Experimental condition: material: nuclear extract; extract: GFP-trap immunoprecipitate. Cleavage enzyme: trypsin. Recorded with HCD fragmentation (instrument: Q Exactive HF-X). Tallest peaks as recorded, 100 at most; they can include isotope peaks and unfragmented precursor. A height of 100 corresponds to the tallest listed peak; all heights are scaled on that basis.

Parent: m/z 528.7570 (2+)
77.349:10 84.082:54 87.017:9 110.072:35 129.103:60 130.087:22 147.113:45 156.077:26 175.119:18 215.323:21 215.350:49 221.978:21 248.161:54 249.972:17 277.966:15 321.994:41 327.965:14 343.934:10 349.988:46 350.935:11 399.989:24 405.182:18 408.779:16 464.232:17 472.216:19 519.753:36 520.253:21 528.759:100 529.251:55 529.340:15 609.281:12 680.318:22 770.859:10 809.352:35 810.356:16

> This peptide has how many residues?
Length: 9 residues.

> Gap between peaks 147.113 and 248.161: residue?
Taking the difference yields 101.048, in agreement with threonine (T), residue mass 101.048.

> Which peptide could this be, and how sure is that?
EARDHAETK, 0.99

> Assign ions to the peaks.
mz,ion
528.76,prec(2+)
129.10,y1-H2O
248.16,y2
84.08,imm(K-NH3)
147.11,y1
519.75,prec-H2O(2+)
809.35,b7
110.07,imm(H)
130.09,y1-NH3
680.32,b6
520.25,prec-H2O(2+) iso1
472.22,b4
405.18,b7(2+)
464.23,y8(2+)
810.36,b7 iso1
609.28,b5

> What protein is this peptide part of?
Telomere-associated protein RIF1 (Rif1, Q6PR54), residues 1752 to 1760.